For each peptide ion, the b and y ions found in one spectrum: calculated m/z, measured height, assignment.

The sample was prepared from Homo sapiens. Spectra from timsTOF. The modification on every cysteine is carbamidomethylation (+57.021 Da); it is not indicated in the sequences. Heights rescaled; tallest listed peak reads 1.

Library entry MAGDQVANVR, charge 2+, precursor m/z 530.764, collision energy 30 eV
	929.480 : 0.270 [y9]
	858.443 : 1.000 [y8]
	801.421 : 0.644 [y7]
	686.394 : 0.337 [y6]
	558.336 : 0.337 [y5]
	503.192 : 0.792 [b5]
	459.267 : 0.393 [y4]
	388.230 : 0.859 [y3]
	375.133 : 0.264 [b4]

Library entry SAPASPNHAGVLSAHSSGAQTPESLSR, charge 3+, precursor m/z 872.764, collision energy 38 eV
	1229.607 : 0.556 [y25++]
	1219.591 : 0.393 [y12]
	1189.596 : 0.299 [b13]
	1145.562 : 0.487 [y23++]
	1132.559 : 0.556 [y11]
	1102.046 : 1.000 [y22++]
	988.506 : 0.256 [y9]
	914.440 : 0.632 [b20++]
	814.405 : 0.872 [y16++]
	762.353 : 0.419 [b8]
	757.863 : 0.727 [y15++]
	742.866 : 0.744 [b16++]
	688.362 : 0.239 [y6]

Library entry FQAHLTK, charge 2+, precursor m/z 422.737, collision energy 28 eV
	697.399 : 0.621 [y6]
	597.314 : 0.235 [b5]
	569.341 : 1.000 [y5]
	498.303 : 0.512 [y4]
	484.230 : 0.319 [b4]
	361.245 : 0.416 [y3]
	347.171 : 0.626 [b3]
	276.134 : 0.440 [b2]